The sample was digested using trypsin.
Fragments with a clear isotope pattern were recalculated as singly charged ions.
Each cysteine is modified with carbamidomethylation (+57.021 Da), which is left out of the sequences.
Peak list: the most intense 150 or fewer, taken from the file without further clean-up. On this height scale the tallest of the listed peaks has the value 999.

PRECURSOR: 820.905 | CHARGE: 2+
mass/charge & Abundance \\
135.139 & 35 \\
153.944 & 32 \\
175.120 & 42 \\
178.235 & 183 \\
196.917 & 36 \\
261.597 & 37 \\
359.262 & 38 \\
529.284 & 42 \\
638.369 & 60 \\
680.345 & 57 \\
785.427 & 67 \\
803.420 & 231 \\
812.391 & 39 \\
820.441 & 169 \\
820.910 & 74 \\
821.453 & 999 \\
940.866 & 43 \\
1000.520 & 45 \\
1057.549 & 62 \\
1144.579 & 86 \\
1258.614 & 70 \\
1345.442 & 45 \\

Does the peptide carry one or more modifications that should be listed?
Yes, modified as follows: cyclisation to pyroglutamate on the N-terminus.

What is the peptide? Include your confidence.
#1 [Gln->pyro-Glu]-QAVTNSGNTFYATKR	0.99

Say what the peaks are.
175.120: y1
638.369: y5
785.427: y6
1000.520: y8
1057.549: y9
529.284: y9 2+
1144.579: y10
1258.614: y11
680.345: y12 2+
812.391: prec-NH3 2+
820.910: prec 2+